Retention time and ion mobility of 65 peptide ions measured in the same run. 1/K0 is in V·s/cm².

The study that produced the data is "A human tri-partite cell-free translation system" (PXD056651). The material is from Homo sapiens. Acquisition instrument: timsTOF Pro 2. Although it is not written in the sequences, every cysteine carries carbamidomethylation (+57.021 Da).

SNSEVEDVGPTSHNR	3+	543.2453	17.4	0.773
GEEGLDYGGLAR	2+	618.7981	47.0	0.886
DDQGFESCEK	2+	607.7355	18.1	0.884
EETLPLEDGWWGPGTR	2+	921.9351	92.6	1.085
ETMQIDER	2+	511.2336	24.1	0.811
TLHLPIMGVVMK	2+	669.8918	85.7	1.003
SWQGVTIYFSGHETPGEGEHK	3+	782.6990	64.7	0.981
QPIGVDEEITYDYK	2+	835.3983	63.4	1.064
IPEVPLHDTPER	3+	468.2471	47.4	0.831
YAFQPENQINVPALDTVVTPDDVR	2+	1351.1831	99.9	1.330
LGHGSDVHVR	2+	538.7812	9.9	0.843
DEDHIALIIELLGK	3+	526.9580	104.6	0.805
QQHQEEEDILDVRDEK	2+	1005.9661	36.2	1.142
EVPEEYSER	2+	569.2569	22.0	0.872
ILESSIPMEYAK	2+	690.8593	66.1	1.024
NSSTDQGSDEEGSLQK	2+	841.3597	14.5	1.011
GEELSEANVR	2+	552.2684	25.3	0.879
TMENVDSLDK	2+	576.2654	32.2	0.878
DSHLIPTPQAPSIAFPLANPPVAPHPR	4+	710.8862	94.9	0.978
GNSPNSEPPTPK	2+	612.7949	16.0	0.879
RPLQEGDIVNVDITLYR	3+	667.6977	78.8	0.940
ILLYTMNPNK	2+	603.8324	62.3	0.937
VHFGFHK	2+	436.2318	20.6	0.761
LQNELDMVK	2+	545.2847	47.5	0.878
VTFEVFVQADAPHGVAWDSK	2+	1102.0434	86.7	1.236
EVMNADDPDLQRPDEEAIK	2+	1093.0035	49.7	1.181
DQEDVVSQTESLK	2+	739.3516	44.6	1.010
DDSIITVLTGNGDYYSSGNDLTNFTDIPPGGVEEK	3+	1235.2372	104.7	1.145
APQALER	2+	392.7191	14.6	0.747
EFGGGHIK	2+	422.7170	14.0	0.774
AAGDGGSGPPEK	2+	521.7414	9.1	0.814
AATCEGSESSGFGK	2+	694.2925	16.9	0.932
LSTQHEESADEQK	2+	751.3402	9.1	0.988
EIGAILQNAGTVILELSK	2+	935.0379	105.1	1.151
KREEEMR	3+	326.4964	2.7	0.665
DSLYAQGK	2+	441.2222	18.0	0.769
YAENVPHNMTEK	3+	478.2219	23.0	0.805
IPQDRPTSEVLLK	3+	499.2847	44.0	0.775
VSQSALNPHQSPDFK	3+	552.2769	34.5	0.882
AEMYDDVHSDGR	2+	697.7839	20.4	0.961
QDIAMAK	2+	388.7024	18.5	0.748
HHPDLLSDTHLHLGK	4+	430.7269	43.4	0.729
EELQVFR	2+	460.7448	49.1	0.798
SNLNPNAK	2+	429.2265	10.4	0.770
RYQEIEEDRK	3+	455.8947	10.0	0.747
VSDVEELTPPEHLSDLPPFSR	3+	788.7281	85.3	0.934
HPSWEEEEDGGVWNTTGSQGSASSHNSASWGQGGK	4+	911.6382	52.2	1.050
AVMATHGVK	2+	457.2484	11.3	0.806
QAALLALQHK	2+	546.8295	39.4	0.888
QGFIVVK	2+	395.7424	48.5	0.741
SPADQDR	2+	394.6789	5.9	0.728
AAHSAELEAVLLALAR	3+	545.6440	100.2	0.850
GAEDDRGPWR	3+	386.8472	19.9	0.685
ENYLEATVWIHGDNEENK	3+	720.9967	72.1	0.915
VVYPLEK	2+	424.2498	39.8	0.794
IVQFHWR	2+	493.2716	49.3	0.838
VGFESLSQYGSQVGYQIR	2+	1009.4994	81.5	1.140
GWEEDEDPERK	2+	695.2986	21.1	0.955
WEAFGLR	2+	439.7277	64.7	0.768
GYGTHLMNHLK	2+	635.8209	25.7	0.954
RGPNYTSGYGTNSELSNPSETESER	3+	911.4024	38.4	0.972
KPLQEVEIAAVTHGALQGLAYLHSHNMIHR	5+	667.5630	88.7	0.891
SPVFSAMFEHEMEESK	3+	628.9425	73.9	0.888
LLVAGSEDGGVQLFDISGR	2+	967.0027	94.4	1.139
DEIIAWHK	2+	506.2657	45.2	0.855